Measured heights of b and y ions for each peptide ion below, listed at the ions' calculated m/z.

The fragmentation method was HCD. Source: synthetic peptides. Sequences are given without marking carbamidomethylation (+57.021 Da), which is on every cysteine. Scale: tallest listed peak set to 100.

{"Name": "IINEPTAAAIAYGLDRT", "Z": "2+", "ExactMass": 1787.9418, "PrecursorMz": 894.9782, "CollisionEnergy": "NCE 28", "ms2": [[227.175, 17, "b_2"], [276.167, 5, "y_2"], [341.218, 27, "b_3"], [391.194, 4, "y_3"], [470.261, 20, "b_4"], [504.278, 2, "y_4"], [561.299, 15, "y_5"], [660.351, 25, "y_13++"], [668.361, 1, "b_6"], [724.362, 15, "y_6"], [724.873, 2, "y_14++"], [739.398, 3, "b_7"], [781.894, 3, "y_15++"], [795.400, 29, "y_7"], [810.436, 4, "b_8"], [838.436, 2, "y_16++"], [881.473, 5, "b_9"], [908.484, 17, "y_8"], [979.521, 23, "y_9"], [994.557, 2, "b_10"], [1050.558, 23, "y_10"], [1065.594, 1, "b_11"], [1121.595, 11, "y_11"], [1222.643, 9, "y_12"], [1319.695, 100, "y_13"], [1448.738, 8, "y_14"], [1562.781, 13, "y_15"]]}

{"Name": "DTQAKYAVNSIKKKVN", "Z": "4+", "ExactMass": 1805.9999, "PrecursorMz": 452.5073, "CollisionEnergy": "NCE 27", "ms2": [[133.061, 18, "y_1"], [217.082, 32, "b_2"], [232.129, 5, "y_2"], [272.640, 2, "b_5++"], [308.711, 2, "y_5++"], [343.885, 2, "y_9+++"], [345.140, 8, "b_3"], [360.224, 2, "y_3"], [367.564, 2, "y_10+++"], [408.769, 8, "y_7++"], [416.178, 15, "b_4"], [421.919, 15, "y_11+++"], [464.617, 18, "y_12+++"], [465.790, 50, "y_8++"], [488.296, 75, "y_13+++"], [515.324, 67, "y_9++"], [525.967, 62, "b_14+++"], [530.982, 100, "y_14+++"], [544.273, 5, "b_5"], [550.843, 73, "y_10++"], [558.989, 18, "b_15+++"], [564.665, 55, "y_15+++"], [616.414, 15, "y_5"], [632.375, 67, "y_11++"], [696.422, 8, "y_12++"], [707.336, 5, "b_6"], [731.941, 8, "y_13++"], [778.373, 2, "b_7"]]}

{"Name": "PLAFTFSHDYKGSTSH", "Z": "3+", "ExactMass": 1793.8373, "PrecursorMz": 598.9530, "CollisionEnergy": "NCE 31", "ms2": [[156.077, 100, "y_1"], [211.144, 28, "b_2"], [243.109, 9, "y_2"], [282.181, 16, "b_3"], [308.656, 1, "y_6++"], [344.156, 4, "y_3"], [390.188, 4, "y_7++"], [429.250, 3, "b_4"], [447.701, 3, "y_8++"], [488.210, 13, "y_5"], [508.745, 5, "b_9++"], [516.231, 7, "y_9++"], [559.747, 7, "y_10++"], [616.305, 8, "y_6"], [633.281, 11, "y_11++"], [683.805, 20, "y_12++"], [757.339, 21, "y_13++"], [779.368, 8, "y_7"], [792.857, 53, "y_14++"], [849.400, 24, "y_15++"], [894.395, 13, "y_8"], [1031.454, 3, "y_9"], [1118.486, 7, "y_10"], [1265.555, 3, "y_11"]]}

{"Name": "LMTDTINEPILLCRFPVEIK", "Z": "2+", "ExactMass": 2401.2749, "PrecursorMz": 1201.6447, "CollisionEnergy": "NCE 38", "ms2": [[147.113, 17, "y_1"], [245.132, 31, "b_2"], [260.197, 25, "y_2"], [346.180, 15, "b_3"], [389.239, 15, "y_3"], [461.206, 6, "b_4"], [562.254, 20, "b_5"], [585.361, 18, "y_5"], [732.429, 7, "y_6"], [789.381, 8, "b_7"], [888.530, 8, "y_7"], [1048.561, 32, "y_8"], [1161.645, 29, "y_9"], [1274.729, 29, "y_10"], [1387.813, 7, "y_11"], [1484.866, 100, "y_12"], [1613.908, 8, "y_13"], [1727.951, 9, "y_14"]]}

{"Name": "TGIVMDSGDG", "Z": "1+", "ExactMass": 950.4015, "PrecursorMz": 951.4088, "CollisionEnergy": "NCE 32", "ms2": [[159.076, 5, "b_2"], [191.066, 7, "y_2"], [248.088, 4, "y_3"], [272.160, 100, "b_3"], [335.120, 12, "y_4"], [371.229, 35, "b_4"], [450.147, 8, "y_5"], [502.269, 5, "b_5"], [581.187, 13, "y_6"], [617.296, 4, "b_6"], [680.256, 5, "y_7"], [704.328, 1, "b_7"]]}

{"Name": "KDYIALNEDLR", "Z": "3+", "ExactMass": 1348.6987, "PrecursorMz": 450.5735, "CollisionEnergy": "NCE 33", "ms2": [[175.119, 23, "y_1"], [244.129, 21, "b_2"], [288.203, 100, "y_2"], [403.230, 16, "y_3"], [407.193, 10, "b_3"], [520.277, 14, "b_4"], [532.273, 12, "y_4"], [591.314, 23, "b_5"], [646.315, 29, "y_5"], [704.398, 3, "b_6"], [759.400, 4, "y_6"]]}

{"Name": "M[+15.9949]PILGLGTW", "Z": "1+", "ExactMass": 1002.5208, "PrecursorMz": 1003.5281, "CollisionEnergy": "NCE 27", "ms2": [[205.097, 7, "y_1"], [245.095, 38, "b_2"], [306.145, 9, "y_2"], [358.180, 88, "b_3"], [363.166, 7, "y_3"], [471.264, 100, "b_4"], [476.250, 6, "y_4"], [528.285, 57, "b_5"], [533.272, 20, "y_5"], [641.369, 82, "b_6"], [646.356, 62, "y_6"], [698.391, 33, "b_7"], [759.440, 8, "y_7"], [799.438, 35, "b_8"], [856.493, 11, "y_8"]]}

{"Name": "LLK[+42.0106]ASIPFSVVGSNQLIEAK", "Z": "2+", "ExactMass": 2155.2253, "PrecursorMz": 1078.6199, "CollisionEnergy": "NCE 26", "ms2": [[347.193, 7, "y_3"], [397.281, 19, "b_3"], [468.318, 11, "b_4"], [555.350, 8, "b_5"], [668.434, 8, "b_6"], [959.516, 10, "y_9"], [1058.584, 9, "y_10"], [1157.652, 4, "y_11"], [1488.806, 100, "y_14"], [1688.922, 7, "y_16"], [1759.959, 3, "y_17"]]}

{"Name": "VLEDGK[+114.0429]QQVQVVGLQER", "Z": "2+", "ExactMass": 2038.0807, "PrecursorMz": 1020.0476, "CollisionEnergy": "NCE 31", "ms2": [[175.119, 12, "y_1"], [213.160, 11, "b_2"], [304.162, 10, "y_2"], [342.202, 3, "b_3"], [432.220, 27, "y_3"], [457.229, 5, "b_4"], [514.251, 3, "b_5"], [545.304, 9, "y_4"], [556.291, 2, "b_9++"], [602.326, 100, "y_5"], [642.357, 3, "y_11++"], [701.394, 59, "y_6"], [756.389, 17, "b_6"], [763.426, 4, "y_12++"], [791.937, 7, "y_13++"], [800.462, 38, "y_7"], [849.450, 6, "y_14++"], [884.447, 11, "b_7"], [913.971, 6, "y_15++"], [928.521, 69, "y_8"], [970.513, 3, "y_16++"], [1012.506, 10, "b_8"], [1027.589, 40, "y_9"], [1111.574, 10, "b_9"], [1155.648, 38, "y_10"], [1239.633, 4, "b_10"], [1283.707, 35, "y_11"], [1338.701, 5, "b_11"], [1437.770, 4, "b_12"], [1525.844, 2, "y_12"], [1582.866, 4, "y_13"], [1697.893, 3, "y_14"], [1826.936, 2, "y_15"]]}

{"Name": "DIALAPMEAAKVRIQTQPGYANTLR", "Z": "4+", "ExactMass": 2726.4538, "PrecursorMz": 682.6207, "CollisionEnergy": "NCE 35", "ms2": [[175.119, 39, "y_1"], [229.118, 74, "b_2"], [288.203, 3, "y_2"], [300.155, 42, "b_3"], [413.239, 5, "b_4"], [446.238, 13, "y_8++"], [503.294, 3, "y_4"], [574.331, 5, "y_5"], [672.704, 5, "y_18+++"], [716.385, 13, "y_19+++"], [737.394, 5, "y_6"], [748.735, 100, "y_20+++"], [759.413, 8, "y_13++"], [772.414, 42, "y_21+++"], [794.416, 5, "y_7"], [808.947, 13, "y_14++"], [810.109, 5, "y_22+++"], [833.788, 11, "y_23+++"], [872.995, 16, "y_15++"], [891.468, 21, "y_8"], [908.513, 21, "y_16++"], [944.032, 26, "y_17++"], [1008.553, 26, "y_18++"], [1074.073, 13, "y_19++"], [1122.599, 32, "y_20++"], [1158.118, 5, "y_21++"]]}